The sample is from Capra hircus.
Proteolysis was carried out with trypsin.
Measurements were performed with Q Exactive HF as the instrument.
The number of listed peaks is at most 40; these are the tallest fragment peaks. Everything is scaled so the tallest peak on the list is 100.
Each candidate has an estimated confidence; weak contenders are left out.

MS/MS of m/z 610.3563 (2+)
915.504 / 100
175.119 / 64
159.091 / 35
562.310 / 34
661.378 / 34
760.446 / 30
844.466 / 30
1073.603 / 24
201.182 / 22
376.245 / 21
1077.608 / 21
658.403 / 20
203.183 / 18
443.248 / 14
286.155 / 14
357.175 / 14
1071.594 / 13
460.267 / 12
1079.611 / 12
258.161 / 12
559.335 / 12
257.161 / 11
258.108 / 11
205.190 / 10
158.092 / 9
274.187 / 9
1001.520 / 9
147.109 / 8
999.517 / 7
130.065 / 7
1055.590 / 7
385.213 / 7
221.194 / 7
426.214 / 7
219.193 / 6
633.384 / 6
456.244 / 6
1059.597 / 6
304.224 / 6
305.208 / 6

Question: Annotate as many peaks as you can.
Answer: {"175.119": "y(1) +R", "274.187": "y(2) +V", "460.267": "y(3) +W", "559.335": "y(4) +V", "658.403": "y(5) +V", "844.466": "y(7) +GE", "376.245": "b(1) +(+304.21)-A", "562.310": "b(3) +GE", "661.378": "b(4) +V", "760.446": "b(5) +V", "158.092": "y(1)-NH3", "257.161": "y(2)-NH3", "633.384": "a(4)", "258.161": "int. VW-CO", "286.155": "int. VW", "159.091": "immonium W"}

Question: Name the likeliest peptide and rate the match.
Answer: (+304.21)-AGEVVWVR (confidence 99%)

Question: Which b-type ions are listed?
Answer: b1, b3, b4 and b5.